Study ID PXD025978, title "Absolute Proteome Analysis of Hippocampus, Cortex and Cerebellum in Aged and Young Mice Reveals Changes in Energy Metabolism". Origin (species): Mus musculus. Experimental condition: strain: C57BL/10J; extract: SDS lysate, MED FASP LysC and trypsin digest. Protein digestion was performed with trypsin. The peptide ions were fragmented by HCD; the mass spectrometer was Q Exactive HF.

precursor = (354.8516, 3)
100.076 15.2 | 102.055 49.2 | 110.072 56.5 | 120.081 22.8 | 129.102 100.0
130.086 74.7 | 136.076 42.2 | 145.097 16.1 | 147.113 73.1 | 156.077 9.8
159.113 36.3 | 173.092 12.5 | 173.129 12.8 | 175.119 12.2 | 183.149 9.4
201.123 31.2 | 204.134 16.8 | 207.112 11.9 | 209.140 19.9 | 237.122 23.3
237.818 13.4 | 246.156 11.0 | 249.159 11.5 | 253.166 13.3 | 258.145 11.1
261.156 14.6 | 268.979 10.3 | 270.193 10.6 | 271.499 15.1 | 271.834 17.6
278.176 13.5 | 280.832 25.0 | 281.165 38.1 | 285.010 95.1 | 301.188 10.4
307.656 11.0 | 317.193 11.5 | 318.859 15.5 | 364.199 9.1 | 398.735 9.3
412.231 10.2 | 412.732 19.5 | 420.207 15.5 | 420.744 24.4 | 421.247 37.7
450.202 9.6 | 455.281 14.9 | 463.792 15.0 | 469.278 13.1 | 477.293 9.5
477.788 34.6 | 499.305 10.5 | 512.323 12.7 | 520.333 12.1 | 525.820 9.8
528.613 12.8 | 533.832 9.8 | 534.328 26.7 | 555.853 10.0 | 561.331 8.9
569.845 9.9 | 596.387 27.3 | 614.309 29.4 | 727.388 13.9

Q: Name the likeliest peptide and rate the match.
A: ATYIHNCLK (high, 98%)

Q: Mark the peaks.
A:
y1-H2O 129.102
y1-NH3 130.086
y1 147.113
imm H 110.072
imm Y 136.076
y5 614.309
a2 145.097
y6 727.388
b2 173.092
y5^2 307.656
y6^2 364.199

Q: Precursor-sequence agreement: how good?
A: Compared with the calculated m/z (354.8515), the error amounts to +0.2 ppm.

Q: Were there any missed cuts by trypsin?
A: It has none.

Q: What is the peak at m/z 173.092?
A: The peak at m/z 173.092 is the ion b2, which here means the first 2 residues (AT), charge 1+.

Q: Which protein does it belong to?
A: Vacuolar protein sorting-associated protein VTA1 homolog (Vta1, Q9CR26), residues 149 to 157.